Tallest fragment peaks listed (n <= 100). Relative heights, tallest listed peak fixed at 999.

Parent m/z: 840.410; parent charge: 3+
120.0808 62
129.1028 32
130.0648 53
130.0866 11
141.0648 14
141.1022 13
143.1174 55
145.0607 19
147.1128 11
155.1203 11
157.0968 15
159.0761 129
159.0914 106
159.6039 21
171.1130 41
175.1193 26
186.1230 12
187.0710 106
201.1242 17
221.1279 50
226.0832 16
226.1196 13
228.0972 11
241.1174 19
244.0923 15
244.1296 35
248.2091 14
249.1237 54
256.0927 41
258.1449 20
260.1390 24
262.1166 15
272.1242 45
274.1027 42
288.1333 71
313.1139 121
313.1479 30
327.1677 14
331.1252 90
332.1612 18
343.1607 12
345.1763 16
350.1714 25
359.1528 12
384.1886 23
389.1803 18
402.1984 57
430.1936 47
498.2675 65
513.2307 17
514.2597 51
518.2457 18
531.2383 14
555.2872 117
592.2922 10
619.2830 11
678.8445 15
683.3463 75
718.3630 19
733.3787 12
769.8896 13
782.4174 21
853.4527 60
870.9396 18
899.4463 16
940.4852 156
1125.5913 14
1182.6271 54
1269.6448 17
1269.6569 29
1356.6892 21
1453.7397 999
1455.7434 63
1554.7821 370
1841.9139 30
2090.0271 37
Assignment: DASGVTFTWTPSSGK[+57.0215]SAVQGPPER (fairly confident)
Modifications: carbamidomethylation on K15; Molecular formula: C109H167N31O38; Calculated mass: 2518.2088 Da; Explained intensity: 89%; Backbone bonds with an ion: 20 of 23; Taxon: Homo sapiens; Residues whose order the peaks leave open: D1-A2, P21-E23
Marked peaks: 120.0808 -> Imm-F | 129.1028 -> GV-CO internal | 143.1174 -> AV-CO internal | 145.0607 -> SG internal | 157.0968 -> GV internal | 159.0761 -> a_2 | 159.0914 -> Imm-W | 171.1130 -> AV internal | 175.1193 -> y_1 | 187.0710 -> b_2 | 201.1242 -> VT internal | 221.1279 -> TF-CO internal | 226.1196 -> SGV-H2O internal | 244.1296 -> SGV internal | 249.1237 -> TF internal | 256.0927 -> b_3-H2O | 258.1449 -> GVT internal | 260.1390 -> TW-CO internal | 272.1242 -> PSS internal | 274.1027 -> b_3 | 288.1333 -> TW internal | 313.1139 -> b_4-H2O | 331.1252 -> b_4 | 332.1612 -> TFT-H2O internal | 345.1763 -> SGVT internal | 350.1714 -> TFT internal | 384.1886 -> y_3-NH3 | 389.1803 -> TWT internal | 402.1984 -> a_5 | 430.1936 -> b_5 | 498.2675 -> y_4 | 513.2307 -> b_6-H2O | 514.2597 -> PSSGK[+57.0215] internal | 531.2383 -> b_6 | 555.2872 -> y_5 | 678.8445 -> y_13²⁺ | 683.3463 -> y_6 | 718.3630 -> y_14-H2O²⁺ | 782.4174 -> y_7 | 853.4527 -> y_8 | 870.9396 -> y_16²⁺ | 940.4852 -> y_9 | 1125.5913 -> y_10 | 1182.6271 -> y_11 | 1269.6569 -> y_12 | 1356.6892 -> y_13 | 1453.7397 -> y_14 | 1554.7821 -> y_15 | 1841.9139 -> y_17 | 2090.0271 -> y_19

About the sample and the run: Organism: Homo sapiens. The digestion used trypsin. Which instrument? Q Exactive. Fragment peaks have been charge-reduced to 1+ wherever their charge could be determined.